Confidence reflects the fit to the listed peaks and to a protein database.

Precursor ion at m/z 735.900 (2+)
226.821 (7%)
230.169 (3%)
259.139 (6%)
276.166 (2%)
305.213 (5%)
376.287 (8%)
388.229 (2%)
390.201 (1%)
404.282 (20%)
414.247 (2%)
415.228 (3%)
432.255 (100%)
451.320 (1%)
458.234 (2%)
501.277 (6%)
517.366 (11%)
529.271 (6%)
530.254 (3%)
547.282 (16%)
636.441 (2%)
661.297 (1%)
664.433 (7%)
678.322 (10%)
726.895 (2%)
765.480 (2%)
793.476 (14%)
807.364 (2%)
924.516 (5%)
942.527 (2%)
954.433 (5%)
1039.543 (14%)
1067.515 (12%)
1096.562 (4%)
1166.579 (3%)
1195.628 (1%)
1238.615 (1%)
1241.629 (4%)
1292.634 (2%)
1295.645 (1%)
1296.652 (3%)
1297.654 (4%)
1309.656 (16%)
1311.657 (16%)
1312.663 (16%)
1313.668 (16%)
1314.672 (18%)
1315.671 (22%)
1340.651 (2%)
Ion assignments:
m/z 259.14: y2-NH3
m/z 276.17: y2
m/z 305.21: whole tag
m/z 376.29: a1
m/z 390.20: internal-LFE
m/z 404.28: b1
m/z 414.25: y4-H2O
m/z 415.23: y4-NH3
m/z 432.26: y4
m/z 517.37: b2
m/z 529.27: y5-H2O
m/z 530.25: y5-NH3
m/z 547.28: y5
m/z 636.44: a3
m/z 661.30: y6-NH3
m/z 664.43: b3
m/z 678.32: y6
m/z 726.90: precursor-H2O++
m/z 765.48: a4
m/z 793.48: b4
m/z 807.36: y7
m/z 924.52: b5
m/z 954.43: y8
m/z 1039.54: b6
m/z 1067.52: y9
m/z 1096.56: b7
m/z 1195.63: b8
Best hit: [TMTpro]-VLFEMN[Deamidated]GVTR
Posterior probability: 99%
Other contenders: nothing close
Modifications: a TMTpro tag on the N-terminus and deamidation on N6; Theoretical neutral mass: 1469.7873 Da; Cleavages seen: 8 of 9; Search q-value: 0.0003; Taxon: Bdellovibrio bacteriovorus; Observed mass: 1469.785 Da; Order taken from the database: T9-R10

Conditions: The digest was prepared with trypsin. MS used: Orbitrap Fusion Lumos.